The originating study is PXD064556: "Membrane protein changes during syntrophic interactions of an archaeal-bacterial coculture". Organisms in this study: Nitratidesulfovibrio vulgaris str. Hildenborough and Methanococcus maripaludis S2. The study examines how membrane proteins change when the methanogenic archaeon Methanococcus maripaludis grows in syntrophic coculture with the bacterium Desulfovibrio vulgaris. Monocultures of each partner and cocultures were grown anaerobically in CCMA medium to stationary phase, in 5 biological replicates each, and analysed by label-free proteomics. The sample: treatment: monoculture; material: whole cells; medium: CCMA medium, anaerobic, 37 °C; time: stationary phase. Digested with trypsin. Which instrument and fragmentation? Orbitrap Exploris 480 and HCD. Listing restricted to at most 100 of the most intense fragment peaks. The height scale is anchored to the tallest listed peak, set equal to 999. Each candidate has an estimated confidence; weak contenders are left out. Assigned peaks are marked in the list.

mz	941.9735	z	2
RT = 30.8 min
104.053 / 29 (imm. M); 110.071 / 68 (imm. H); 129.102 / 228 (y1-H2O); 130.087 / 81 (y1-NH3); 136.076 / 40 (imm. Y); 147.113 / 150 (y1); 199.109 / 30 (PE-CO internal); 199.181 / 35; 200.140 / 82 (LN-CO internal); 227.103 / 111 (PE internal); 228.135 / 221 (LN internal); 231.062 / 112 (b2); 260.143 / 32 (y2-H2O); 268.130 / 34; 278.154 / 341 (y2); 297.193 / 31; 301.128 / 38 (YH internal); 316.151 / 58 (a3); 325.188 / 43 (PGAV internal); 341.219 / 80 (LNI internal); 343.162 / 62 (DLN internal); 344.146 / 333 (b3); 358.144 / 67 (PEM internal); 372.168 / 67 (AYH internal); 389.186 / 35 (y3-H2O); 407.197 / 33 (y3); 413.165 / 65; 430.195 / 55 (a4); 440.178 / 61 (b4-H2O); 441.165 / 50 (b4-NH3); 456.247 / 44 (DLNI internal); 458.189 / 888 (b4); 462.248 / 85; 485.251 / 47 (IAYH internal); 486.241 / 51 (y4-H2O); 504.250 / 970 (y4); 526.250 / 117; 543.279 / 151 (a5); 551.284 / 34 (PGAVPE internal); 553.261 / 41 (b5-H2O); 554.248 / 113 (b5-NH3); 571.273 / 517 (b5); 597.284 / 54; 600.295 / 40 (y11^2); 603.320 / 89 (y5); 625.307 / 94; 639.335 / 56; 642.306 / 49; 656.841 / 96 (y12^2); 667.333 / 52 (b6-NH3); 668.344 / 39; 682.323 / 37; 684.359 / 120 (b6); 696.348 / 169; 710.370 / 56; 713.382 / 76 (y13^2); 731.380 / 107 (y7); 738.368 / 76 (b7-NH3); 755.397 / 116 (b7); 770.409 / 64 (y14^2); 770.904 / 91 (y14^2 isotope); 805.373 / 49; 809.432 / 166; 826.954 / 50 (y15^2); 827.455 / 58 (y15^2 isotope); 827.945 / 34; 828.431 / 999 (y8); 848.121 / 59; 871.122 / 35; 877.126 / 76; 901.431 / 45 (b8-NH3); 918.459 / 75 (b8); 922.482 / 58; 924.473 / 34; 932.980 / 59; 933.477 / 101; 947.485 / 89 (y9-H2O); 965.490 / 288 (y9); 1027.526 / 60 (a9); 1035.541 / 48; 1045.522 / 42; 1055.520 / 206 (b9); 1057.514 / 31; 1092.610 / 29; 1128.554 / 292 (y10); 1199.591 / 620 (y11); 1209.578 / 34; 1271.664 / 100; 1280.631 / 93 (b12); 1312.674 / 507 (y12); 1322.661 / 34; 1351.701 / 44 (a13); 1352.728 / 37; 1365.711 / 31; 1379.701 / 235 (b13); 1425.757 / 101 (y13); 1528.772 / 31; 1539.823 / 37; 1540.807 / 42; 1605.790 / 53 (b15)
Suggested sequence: DDLNIIAYHPGAVPEMK
Est. probability: 0.99
Mods: none | Formula: C84H131N21O26S | Intensity explained: 83% | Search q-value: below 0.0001 | Taxon: Methanococcus maripaludis | Neutral mass: 1881.932 Da